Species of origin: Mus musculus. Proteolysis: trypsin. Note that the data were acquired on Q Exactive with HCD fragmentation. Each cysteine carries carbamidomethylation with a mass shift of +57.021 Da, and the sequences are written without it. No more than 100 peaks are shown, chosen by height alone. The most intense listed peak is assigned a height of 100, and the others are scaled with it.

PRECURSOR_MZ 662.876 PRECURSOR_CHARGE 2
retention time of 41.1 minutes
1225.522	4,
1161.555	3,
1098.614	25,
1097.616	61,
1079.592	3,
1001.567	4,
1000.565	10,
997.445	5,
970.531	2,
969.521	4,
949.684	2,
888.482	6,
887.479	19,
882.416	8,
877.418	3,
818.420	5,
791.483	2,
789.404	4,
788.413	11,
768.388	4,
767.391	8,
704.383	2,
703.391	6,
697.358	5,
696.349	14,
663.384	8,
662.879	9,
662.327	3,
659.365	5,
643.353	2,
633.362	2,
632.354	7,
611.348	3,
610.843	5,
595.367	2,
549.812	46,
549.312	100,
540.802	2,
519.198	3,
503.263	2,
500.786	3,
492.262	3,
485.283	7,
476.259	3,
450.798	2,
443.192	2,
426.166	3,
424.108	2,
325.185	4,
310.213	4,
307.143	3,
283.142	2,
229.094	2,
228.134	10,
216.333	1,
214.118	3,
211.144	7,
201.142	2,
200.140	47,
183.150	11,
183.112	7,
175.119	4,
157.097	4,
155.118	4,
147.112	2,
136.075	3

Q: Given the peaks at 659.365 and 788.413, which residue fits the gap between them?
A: Subtraction gives 129.048, which matches the residue mass of glutamate (E) (129.043).

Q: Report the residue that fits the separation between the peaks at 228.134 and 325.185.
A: The residue matching the gap of 97.051 is proline (P), residue mass 97.053.

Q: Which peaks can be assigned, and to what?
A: 147.112 y1, 307.143 y2, 503.263 y4, 659.365 y5, 788.413 y6, 887.479 y7, 1000.565 y8, 500.786 y8++, 1097.616 y9, 549.312 y9++, 228.134 b2, 325.185 b3, 492.262 y8-NH3++, 1079.592 y9-H2O, 540.802 y9-NH3++, 200.140 a2, 662.879 precursor++, 183.150 int(LP-CO), 211.144 int(LP), 310.213 int(PLV), 201.142 a2 iso1, 549.812 y9++ iso1, 663.384 precursor++ iso1, 888.482 y7 iso1, 1001.567 y8 iso1, 1098.614 y9 iso1

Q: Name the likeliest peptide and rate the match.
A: NLPLVERPVCK
Confidence: probable, 95%
Close rivals: NLPIVERPVCK - unlikely, 5%

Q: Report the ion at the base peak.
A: The ion at m/z 549.312 is y9++, corresponding to the last 9 residues (PLVERPVCK), charge 2+.

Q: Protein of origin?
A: Prothrombin (F2, P00735, Bos taurus), residues 530 to 540; the same sequence is also encoded elsewhere (other genes: 1).

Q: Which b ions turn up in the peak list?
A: b2 and b3.

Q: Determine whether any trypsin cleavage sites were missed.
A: Missed cleavages: none.